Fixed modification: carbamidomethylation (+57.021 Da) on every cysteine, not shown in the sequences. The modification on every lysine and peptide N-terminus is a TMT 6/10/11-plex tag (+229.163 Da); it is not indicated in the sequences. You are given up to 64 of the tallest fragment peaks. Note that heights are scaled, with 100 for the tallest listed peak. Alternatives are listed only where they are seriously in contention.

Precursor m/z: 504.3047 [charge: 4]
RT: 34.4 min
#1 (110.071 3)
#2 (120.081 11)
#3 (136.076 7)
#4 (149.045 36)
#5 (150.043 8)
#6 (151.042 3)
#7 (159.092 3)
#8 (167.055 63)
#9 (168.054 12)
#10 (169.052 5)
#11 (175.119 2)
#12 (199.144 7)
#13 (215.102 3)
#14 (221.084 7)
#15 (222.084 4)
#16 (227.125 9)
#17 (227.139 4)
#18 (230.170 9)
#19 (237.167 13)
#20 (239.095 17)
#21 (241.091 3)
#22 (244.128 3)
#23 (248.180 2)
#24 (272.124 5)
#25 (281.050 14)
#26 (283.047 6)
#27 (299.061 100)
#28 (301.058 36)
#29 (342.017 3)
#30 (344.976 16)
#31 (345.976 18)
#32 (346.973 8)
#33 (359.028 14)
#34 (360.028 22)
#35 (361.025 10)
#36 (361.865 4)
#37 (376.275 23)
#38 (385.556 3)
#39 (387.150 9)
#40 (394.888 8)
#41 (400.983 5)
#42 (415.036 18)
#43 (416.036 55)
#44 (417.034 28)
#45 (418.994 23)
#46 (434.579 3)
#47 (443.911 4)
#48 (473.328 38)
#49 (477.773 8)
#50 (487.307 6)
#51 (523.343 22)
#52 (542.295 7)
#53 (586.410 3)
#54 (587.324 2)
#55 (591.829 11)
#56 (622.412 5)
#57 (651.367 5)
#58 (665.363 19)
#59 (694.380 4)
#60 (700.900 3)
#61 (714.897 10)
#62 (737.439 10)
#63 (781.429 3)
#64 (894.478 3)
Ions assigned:
y1 +K: 376.275
y2 +P: 473.328
y2(2+): 237.167
y3 +L: 586.410
b4(2+): 477.773
b5(2+) +E: 542.295
b5(3+): 361.865
b6(2+) +V: 591.829
b6(3+): 394.888
b7(2+) +F: 665.363
b7(3+): 443.911
b8(2+) +V: 714.897
H immonium: 110.071
F immonium: 120.081
cleaved tag: 230.170
Proposed peptide: DHKN(deam)EVFVLPK
How sure: good, 95%
Elemental formula: C85[13C]12H155N18[15N]3O24
Calculated monoisotopic mass: 2013.1867 Da
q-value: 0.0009
Protein match: Adenosylhomocysteinase (ahcY, A0A6P1ZNC1)
Protein positions: 423-433
Measured neutral mass: 2013.190 Da

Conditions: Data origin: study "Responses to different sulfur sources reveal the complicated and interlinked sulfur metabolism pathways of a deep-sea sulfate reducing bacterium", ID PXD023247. Organism(s): Oceanidesulfovibrio marinus. Conditions of this sample: run type: fraction series; strain: CS1; material: cells. Enzyme: trypsin. Run on Q Exactive Plus, fragmented with HCD.